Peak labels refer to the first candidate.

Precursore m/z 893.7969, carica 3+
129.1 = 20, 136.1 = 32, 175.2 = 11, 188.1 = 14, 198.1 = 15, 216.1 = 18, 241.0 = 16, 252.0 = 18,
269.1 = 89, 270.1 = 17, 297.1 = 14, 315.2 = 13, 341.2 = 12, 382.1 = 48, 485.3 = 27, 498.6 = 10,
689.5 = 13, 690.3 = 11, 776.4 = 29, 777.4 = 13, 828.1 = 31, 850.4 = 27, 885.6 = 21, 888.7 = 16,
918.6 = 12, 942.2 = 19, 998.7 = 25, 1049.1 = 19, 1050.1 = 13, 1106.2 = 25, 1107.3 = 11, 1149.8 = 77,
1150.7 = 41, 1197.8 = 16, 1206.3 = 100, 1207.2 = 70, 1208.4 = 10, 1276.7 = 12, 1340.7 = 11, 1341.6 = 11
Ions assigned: 175.2 -> y1 | 241.0 -> a2 | 269.1 -> b2 | 382.1 -> b3 | 828.1 -> y15²⁺ | 850.4 -> y23³⁺ | 885.6 -> y16²⁺ | 942.2 -> y17²⁺ | 998.7 -> y18²⁺ | 1049.1 -> y19²⁺ | 1106.2 -> y20²⁺ | 1149.8 -> y21²⁺ | 1206.3 -> y22²⁺
Shortlist:
* MHLSNTLLDGEMIIDRVNGQAVPR | fairly confident
Modifications: none; Elemental formula: C113H191N35O36S2; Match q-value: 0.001; Order not fixed by the main ion series: G10-P23

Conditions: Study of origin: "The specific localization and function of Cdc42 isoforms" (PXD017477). The sample originates from Homo sapiens. Sample details: strain: HEK; material: cell lysate; extract: GFP-Trap immunoprecipitation, on-bead trypsin/LysC digest; time: 2 days after transfection. Protein cleavage by trypsin. Setup: Orbitrap Fusion, HCD. Fragments were measured at unit resolution, so match them within 0.5 m/z.